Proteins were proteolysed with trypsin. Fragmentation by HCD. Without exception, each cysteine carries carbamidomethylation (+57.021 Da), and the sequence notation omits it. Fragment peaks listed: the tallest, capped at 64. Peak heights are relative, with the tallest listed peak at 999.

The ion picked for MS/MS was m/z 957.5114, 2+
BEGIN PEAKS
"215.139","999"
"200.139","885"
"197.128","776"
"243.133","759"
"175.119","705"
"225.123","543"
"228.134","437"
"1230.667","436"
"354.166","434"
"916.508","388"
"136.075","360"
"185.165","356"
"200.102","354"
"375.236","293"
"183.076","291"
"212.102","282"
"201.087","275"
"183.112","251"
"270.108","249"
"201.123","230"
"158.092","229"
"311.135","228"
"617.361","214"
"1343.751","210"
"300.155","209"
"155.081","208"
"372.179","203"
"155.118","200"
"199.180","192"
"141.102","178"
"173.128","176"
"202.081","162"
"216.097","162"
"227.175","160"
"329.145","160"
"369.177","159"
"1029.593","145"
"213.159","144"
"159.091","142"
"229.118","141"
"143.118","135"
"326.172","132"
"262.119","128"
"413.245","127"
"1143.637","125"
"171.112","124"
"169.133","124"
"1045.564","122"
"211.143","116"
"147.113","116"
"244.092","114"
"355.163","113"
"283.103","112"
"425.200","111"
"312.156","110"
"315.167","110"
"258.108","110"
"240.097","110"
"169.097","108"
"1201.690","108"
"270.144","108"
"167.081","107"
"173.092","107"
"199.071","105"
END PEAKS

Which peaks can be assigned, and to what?
175.119 → y1
375.236 → y3
617.361 → y5
916.508 → y8
1029.593 → y9
1143.637 → y10
1230.667 → y11
1343.751 → y12
243.133 → b2
372.179 → b3
158.092 → y1-NH3
225.123 → b2-H2O
354.166 → b3-H2O
425.200 → b4-H2O
215.139 → a2
300.155 → int. GLE
311.135 → int. EAQ-H2O
315.167 → int. ISN
329.145 → int. EAQ

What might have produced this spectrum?
ELEAQISNLGLELESLR
Est. probability: 99%

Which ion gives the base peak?
The identity of the m/z 215.139 peak is a2: the first 2 residues (EL), charge 1+, minus CO.